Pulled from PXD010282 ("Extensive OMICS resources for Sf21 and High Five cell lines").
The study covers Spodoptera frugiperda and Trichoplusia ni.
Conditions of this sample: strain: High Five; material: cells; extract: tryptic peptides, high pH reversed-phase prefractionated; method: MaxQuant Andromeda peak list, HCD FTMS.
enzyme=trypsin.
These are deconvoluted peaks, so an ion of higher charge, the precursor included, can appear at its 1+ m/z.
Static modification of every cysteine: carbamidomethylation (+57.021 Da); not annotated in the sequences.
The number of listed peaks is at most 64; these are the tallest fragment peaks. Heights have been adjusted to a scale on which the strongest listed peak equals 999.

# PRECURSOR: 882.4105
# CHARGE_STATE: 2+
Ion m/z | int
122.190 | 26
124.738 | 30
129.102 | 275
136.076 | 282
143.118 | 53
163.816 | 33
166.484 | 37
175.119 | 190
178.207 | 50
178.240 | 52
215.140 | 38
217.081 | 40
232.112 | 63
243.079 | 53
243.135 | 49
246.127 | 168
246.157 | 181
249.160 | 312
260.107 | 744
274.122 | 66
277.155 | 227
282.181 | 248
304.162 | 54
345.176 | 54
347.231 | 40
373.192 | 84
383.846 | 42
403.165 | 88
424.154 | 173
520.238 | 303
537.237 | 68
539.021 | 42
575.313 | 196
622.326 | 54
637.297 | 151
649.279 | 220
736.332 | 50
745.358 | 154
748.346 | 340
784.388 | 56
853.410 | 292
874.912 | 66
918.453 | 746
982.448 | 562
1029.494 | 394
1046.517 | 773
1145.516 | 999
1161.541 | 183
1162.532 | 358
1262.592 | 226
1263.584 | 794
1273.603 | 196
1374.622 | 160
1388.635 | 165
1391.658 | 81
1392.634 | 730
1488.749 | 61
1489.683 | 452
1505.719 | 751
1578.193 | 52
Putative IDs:
  VCLETDQGIVESEER [0.99]
Mods: only the fixed ones; Precursor error: +1.2 ppm; Intensity explained: 34%; Cleavages seen: 11 of 14; Protein match: Golgi resident protein GCP60 isoform X1 (LOC113496039, A0A7E5VRJ0); Protein positions: 16-30; Species: Trichoplusia ni; Neutral mass: 1762.806 Da
Marked peaks: [(175.119, "y1"), (232.112, "a2"), (260.107, "b2"), (304.162, "y2"), (373.192, "b3"), (403.165, "internal-CLE"), (520.238, "y4"), (649.279, "y5"), (748.346, "y6"), (918.453, "y8"), (1029.494, "y9-NH3"), (1046.517, "y9"), (1161.541, "y10"), (1262.592, "y11"), (1374.622, "y12-NH3")]